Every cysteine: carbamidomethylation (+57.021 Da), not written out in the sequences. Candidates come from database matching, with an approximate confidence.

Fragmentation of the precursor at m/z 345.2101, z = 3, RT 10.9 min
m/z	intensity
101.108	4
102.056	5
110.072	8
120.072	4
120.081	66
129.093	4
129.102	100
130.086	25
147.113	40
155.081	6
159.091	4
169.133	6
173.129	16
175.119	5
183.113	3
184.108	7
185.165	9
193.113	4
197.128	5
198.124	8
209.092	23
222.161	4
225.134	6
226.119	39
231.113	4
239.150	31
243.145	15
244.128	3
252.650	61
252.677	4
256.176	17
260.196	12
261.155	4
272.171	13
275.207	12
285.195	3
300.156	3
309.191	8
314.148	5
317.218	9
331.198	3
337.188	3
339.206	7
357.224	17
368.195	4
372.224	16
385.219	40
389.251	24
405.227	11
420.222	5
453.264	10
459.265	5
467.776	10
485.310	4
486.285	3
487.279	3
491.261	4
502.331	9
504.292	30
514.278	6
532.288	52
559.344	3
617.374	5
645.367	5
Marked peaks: 129.102 is y1-18 | 120.081 is b2-17^2 | 532.288 is b4 | 147.113 is y1 | 385.219 is b3 | 239.150 is b2-17 | 504.292 is a4 | 130.086 is y1-17 | 389.251 is y3 | 357.224 is a3 | 256.176 is b2 | 372.224 is y3-17 | 243.145 is int NK | 275.207 is y2 | 467.776 is y7^2 | 502.331 is y4 | 184.108 is b3-18^2 | 339.206 is parent-18^3 | 514.278 is b4-18 | 617.374 is a5 | 645.367 is b5 | 102.056 is immonium E | 459.265 is y7-17^2 | 101.108 is immonium K | 193.113 is b3^2 | 368.195 is b3-17 | 485.310 is y4-17
First choice: VREFLNKK
Probability correct: 99%
PTMs: none; Molecular formula: C47H80N14O12; Calculated mass: 1032.6080 Da; Precursor mass error: +0.4 ppm; Matched intensity: 63%; Cleavages seen: 7 of 7; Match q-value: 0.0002; Protein match: EGF-like domain-containing protein (LOC106606371, A0A1S3S0Q1); Position in protein: 303-310; Taxon: Salmo salar

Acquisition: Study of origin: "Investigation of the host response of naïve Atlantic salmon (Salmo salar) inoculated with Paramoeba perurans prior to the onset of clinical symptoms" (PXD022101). Biological source: Salmo salar. Recorded for this sample: material: blood serum. Digestion of the proteins employed trypsin. The measurements used Q Exactive as the mass spectrometer and HCD for fragmentation.